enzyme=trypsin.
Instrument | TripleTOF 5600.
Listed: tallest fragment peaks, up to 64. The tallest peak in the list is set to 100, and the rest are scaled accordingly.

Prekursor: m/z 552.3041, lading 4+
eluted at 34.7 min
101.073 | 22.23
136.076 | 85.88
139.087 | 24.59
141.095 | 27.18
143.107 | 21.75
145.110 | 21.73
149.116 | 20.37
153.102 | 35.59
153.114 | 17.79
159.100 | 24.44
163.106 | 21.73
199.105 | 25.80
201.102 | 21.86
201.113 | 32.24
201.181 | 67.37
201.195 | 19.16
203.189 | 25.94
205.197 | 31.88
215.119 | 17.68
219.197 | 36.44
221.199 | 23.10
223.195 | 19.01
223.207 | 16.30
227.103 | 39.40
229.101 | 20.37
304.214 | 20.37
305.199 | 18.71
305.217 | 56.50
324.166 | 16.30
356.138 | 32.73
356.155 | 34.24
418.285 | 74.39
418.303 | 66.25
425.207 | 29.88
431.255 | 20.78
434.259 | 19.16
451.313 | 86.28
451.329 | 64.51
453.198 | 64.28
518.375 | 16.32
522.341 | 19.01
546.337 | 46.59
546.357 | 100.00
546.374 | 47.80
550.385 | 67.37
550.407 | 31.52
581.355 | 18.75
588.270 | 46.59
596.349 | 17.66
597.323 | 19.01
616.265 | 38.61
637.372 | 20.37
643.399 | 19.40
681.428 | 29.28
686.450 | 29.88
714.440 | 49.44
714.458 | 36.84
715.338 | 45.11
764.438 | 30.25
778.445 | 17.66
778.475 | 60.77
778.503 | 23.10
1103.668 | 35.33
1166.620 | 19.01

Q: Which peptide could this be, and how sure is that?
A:
* (itraq8)-IQPAPPEEYVPMVK(itraq8) (0.90)

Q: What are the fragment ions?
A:
immonium Y 136.076
b1 418.303
y1 451.313
int PPEE 453.198
b2 546.357
y2 550.385
b3 643.399
y3 681.428
a4 686.450
b4 714.440
y4 778.475
b8 1166.620

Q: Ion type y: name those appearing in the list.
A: y1, y2, y3 and y4.

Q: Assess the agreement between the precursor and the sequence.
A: Since the calculated m/z is 552.3155, the error works out to -20.6 ppm.

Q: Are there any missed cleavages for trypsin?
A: Zero missed sites.

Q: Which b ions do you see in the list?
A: b1, b2, b3, b4 and b8.